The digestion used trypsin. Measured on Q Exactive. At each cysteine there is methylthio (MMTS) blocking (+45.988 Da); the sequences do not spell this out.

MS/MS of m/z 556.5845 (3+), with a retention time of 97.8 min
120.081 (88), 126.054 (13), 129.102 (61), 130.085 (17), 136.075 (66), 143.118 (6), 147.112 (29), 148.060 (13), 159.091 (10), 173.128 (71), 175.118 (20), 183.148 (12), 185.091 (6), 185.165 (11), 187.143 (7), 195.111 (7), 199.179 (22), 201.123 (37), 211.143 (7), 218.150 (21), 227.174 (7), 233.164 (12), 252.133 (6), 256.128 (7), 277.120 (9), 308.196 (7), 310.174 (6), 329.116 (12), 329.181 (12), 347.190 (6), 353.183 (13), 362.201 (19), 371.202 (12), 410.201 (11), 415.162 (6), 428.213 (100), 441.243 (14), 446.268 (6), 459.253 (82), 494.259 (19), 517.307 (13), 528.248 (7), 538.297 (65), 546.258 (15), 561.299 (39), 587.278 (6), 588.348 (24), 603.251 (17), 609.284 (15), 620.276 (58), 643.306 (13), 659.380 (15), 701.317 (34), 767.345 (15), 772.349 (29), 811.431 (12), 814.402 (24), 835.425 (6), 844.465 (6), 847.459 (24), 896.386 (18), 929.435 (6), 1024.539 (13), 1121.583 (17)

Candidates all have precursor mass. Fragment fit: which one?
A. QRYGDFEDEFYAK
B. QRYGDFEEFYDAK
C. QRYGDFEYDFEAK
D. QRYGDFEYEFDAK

C; QRYGDFEYDFEAK.

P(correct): 0.99
Fragment assignments: F immonium (120.081), Y immonium (136.075), y1-18 (129.102), b5 (620.276), y2-17 (201.123), y1 (147.112), y6 (772.349), y2 (218.150), y4 (494.259), b7 (896.386), b5-17 (603.251), y1-17 (130.085), y5 (609.284), b6 (767.345), y3-18 (329.181), y3 (347.190)